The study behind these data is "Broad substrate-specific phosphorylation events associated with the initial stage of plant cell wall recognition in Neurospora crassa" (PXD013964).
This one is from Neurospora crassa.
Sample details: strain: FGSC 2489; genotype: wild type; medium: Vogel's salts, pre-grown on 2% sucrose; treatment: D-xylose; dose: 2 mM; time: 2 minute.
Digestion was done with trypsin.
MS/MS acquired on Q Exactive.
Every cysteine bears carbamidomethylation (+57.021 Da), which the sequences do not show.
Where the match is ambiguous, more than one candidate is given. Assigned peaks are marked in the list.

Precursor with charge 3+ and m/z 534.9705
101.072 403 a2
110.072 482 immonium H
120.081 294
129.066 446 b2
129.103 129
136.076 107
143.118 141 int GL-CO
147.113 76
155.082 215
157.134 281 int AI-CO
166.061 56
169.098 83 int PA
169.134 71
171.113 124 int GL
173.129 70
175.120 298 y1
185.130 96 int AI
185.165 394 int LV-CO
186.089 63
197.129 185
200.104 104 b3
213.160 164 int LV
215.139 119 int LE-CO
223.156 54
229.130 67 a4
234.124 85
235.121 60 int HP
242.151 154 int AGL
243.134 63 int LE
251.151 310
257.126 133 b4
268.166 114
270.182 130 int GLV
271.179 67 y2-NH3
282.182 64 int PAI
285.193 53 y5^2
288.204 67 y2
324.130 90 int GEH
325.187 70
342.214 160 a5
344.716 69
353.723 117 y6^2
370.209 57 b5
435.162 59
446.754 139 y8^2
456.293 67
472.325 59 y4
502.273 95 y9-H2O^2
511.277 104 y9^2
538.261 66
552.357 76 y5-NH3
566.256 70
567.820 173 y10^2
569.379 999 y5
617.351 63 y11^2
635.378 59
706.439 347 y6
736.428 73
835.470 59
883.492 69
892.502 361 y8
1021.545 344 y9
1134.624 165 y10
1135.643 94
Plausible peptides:
* GAAGLVLEGEHPAILR	very strong, 99%
Chemical formula: C71H119N21O21; Monoisotopic mass: 1601.8889 Da; Error: +0.5 ppm; Intensity explained: 74%; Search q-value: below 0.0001; From protein: Pyrroline-5-carboxylate reductase (pro-1, Q12641); Stretches of unproven order: G1-A2, G9-E10, A13-I14